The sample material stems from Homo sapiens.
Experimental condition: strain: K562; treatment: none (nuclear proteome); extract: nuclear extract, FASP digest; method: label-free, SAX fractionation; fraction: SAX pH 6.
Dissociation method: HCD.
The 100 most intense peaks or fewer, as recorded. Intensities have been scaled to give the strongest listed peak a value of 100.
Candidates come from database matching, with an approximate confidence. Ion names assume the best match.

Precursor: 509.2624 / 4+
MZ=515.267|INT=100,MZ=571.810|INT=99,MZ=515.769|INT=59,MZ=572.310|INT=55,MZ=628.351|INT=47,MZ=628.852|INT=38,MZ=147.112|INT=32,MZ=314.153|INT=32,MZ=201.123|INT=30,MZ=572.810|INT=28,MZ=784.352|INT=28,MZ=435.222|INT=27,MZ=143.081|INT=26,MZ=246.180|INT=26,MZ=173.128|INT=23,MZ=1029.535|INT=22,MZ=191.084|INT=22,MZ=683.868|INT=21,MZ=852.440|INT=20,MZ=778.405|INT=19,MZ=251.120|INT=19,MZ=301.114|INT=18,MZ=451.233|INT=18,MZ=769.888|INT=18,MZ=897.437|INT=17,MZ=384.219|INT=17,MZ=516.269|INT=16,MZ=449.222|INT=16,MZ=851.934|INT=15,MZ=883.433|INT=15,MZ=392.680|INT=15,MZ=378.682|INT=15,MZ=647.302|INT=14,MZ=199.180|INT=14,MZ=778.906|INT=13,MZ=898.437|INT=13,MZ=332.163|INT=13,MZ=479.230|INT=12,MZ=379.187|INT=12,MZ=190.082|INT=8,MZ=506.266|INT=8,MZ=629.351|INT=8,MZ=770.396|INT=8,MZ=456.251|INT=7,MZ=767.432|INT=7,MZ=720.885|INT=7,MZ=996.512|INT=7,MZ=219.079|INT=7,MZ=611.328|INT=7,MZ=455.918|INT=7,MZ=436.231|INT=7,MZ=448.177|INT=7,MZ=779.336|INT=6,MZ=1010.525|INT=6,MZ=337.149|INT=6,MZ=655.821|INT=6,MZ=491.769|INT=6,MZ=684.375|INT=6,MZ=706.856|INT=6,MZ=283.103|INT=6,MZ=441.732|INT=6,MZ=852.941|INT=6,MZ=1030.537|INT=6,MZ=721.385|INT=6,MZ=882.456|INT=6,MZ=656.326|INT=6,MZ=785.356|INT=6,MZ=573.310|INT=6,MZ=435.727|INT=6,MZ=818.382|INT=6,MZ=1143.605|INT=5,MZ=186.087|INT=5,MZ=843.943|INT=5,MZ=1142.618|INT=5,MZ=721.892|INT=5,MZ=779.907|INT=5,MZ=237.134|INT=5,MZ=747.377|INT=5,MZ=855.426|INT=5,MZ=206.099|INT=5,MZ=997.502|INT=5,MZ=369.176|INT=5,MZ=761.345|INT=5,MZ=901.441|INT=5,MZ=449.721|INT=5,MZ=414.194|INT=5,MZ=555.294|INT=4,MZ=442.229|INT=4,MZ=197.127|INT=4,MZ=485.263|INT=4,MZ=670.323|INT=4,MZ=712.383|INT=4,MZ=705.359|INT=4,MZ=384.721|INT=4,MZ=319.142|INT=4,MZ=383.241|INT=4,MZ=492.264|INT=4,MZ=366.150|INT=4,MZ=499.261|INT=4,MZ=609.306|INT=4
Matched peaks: 147.112 y1, 246.180 y2, 383.241 y3, 611.328 y5, 767.432 y6, 384.219 y6 2+, 882.456 y7, 441.732 y7 2+, 1029.535 y8, 515.267 y8 2+, 1142.618 y9, 571.810 y9 2+, 628.351 y10 2+, 720.885 y12 2+, 778.405 y13 2+, 851.934 y14 2+, 201.123 b2, 332.163 b3, 479.230 b4, 779.336 b7, 506.266 y8-H2O 2+, 683.868 y11-NH3 2+, 712.383 y12-NH3 2+, 769.888 y13-NH3 2+, 314.153 b3-H2O, 173.128 a2, 451.233 a4, 186.087 internal GQ, 191.084 internal SM-CO, 219.079 internal SM, 237.134 internal HV, 301.114 internal N(+0.98)GQ, 366.150 internal SMF, 414.194 internal N(+0.98)GQL, 384.721 y6 2+ M+1, 442.229 y7 2+ M+1, 515.769 y8 2+ M+1, 516.269 y8 2+ M+2, 572.310 y9 2+ M+1, 572.810 y9 2+ M+2, 573.310 y9 2+ M+3, 628.852 y10 2+ M+1, 629.351 y10 2+ M+2, 684.375 y11-NH3 2+ M+1, 721.385 y12 2+ M+1, 721.892 y12 2+ M+2, 770.396 y13-NH3 2+ M+1, 778.906 y13 2+ M+1, 852.440 y14 2+ M+1, 852.941 y14 2+ M+2, 1030.537 y8 M+1
Peptide: ISMFN(+0.98)GQLLFDRPMHVK
Estimated confidence: 98%
Chemical formula: C92H144N24O24S2 | Intensity explained: 69% | Backbone bonds with an ion: 13 of 16 | From protein: Heterogeneous nuclear ribonucleoprotein M (HNRNPM, P52272) | Species: Homo sapiens | Neutral mass: 2033.020 Da